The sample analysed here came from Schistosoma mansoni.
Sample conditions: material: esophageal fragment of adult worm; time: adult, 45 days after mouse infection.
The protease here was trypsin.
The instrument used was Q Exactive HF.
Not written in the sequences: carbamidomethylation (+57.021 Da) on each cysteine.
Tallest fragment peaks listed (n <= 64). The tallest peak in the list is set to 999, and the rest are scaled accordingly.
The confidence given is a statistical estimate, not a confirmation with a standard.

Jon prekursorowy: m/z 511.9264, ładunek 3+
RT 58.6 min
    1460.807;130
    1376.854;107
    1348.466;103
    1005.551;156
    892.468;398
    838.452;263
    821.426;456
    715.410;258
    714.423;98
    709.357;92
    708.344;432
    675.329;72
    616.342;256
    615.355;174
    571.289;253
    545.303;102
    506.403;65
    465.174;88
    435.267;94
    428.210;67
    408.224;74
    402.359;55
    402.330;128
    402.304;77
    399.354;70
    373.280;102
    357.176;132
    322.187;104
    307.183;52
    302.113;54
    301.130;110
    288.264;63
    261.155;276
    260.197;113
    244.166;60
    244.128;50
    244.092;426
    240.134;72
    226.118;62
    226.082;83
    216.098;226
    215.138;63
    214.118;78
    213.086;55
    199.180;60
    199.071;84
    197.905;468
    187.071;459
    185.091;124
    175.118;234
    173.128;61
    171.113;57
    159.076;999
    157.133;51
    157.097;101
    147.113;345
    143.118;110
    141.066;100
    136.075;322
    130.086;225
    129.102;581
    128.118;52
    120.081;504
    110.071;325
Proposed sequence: DAVNELALHYFNK (near certain)
Mods: none; Formula: C70H104N18O21; Calculated mass: 1532.7623 Da; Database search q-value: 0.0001; Neutral mass: 1532.757 Da
Peak assignments:
    1460.807;130 <none>
    1376.854;107 <none>
    1348.466;103 <none>
    1005.551;156 <y(8)>
    892.468;398 <y(7)>
    838.452;263 <none>
    821.426;456 <y(6)>
    715.410;258 <none>
    714.423;98 <none>
    709.357;92 <none>
    708.344;432 <y(5)>
    675.329;72 <none>
    616.342;256 <none>
    615.355;174 <none>
    571.289;253 <y(4)>
    545.303;102 <none>
    506.403;65 <none>
    465.174;88 <none>
    435.267;94 <int. LALH>
    428.210;67 <int. NELA>
    408.224;74 <y(3)>
    402.359;55 <none>
    402.330;128 <none>
    402.304;77 <none>
    399.354;70 <none>
    373.280;102 <none>
    357.176;132 <int. NEL>
    322.187;104 <int. ALH>
    307.183;52 <none>
    302.113;54 <none>
    301.130;110 <int. HY>
    288.264;63 <none>
    261.155;276 <y(2)>
    260.197;113 <none>
    244.166;60 <none>
    244.128;50 <y(2)-NH3>
    244.092;426 <int. NE>
    240.134;72 <none>
    226.118;62 <none>
    226.082;83 <int. NE-H2O>
    216.098;226 <int. NE-CO>
    215.138;63 <none>
    214.118;78 <int. VN>
    213.086;55 <none>
    199.180;60 <none>
    199.071;84 <none>
    197.905;468 <none>
    187.071;459 <b(2)>
    185.091;124 <none>
    175.118;234 <none>
    173.128;61 <none>
    171.113;57 <int. AV>
    159.076;999 <a(2)>
    157.133;51 <none>
    157.097;101 <none>
    147.113;345 <y(1)>
    143.118;110 <int. AV-CO>
    141.066;100 <none>
    136.075;322 <immonium Y>
    130.086;225 <y(1)-NH3>
    129.102;581 <y(1)-H2O>
    128.118;52 <none>
    120.081;504 <immonium F>
    110.071;325 <immonium H>